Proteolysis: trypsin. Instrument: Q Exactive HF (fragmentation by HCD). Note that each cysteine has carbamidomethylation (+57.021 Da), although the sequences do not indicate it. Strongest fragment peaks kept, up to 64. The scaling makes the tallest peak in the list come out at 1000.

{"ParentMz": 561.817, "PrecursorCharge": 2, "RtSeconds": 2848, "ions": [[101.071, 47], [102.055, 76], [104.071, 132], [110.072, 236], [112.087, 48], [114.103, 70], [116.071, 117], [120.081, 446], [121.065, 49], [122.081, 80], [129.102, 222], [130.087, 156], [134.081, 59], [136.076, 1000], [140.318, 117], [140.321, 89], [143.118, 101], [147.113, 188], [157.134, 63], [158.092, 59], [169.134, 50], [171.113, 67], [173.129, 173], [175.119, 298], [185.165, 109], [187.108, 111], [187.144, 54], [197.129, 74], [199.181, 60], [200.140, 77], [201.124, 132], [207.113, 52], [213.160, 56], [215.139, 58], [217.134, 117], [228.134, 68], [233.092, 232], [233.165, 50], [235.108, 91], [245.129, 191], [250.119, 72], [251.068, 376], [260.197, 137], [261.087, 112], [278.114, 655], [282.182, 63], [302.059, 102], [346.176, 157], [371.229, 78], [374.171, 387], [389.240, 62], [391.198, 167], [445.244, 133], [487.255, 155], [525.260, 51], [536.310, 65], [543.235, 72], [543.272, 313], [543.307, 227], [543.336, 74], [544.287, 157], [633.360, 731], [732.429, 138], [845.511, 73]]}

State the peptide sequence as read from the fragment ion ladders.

The neutral mass calculated from the precursor m/z 561.817 and charge 2+ is 1121.619 Da.

y ladder as read from the C-terminus, with water plus a proton (19.018) as the base:
y1 147.113: +128.095 = K
y2 260.197: +113.084 = L/I
y3 389.240: +129.043 = E
y4 536.310: +147.070 = F
y5 633.360: +97.050 = P
y6 732.429: +99.069 = V
y7 845.511: +113.082 = L/I
Remainder from the last y ion to MH+: 277.12 = maybe N + Y; order not shown

b series | from N-terminus | start H+ (1.007):
b2 278.114: +277.107 = maybe N + Y; order not shown
b3 391.198: +113.084 = L/I

So far the sequence reads <277.107>LVPFELK, with masses in place of the unread parts. L = Leu or Ile.

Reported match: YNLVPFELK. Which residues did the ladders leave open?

- YN: calculated 277.106, observed 277.107
The peptide's calculated mass is 1121.612 Da.

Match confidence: confident, 99%
Matched peaks:
136.08 imm(Y)
633.36 y5
278.11 b2
120.08 imm(F)
374.17 b3-17
129.10 y1-18
245.13 internal-PF
147.11 y1
391.20 b3
130.09 y1-17
487.26 internal-PFEL
732.43 y6
260.20 y2
217.13 internal-PF-28
261.09 b2-17
185.17 internal-LV-28
371.23 y3-18
200.14 internal-NL-28
102.06 imm(E)
197.13 internal-VP
845.51 y7
250.12 a2
228.13 internal-NL
536.31 y4
389.24 y3
213.16 internal-LV
169.13 internal-VP-28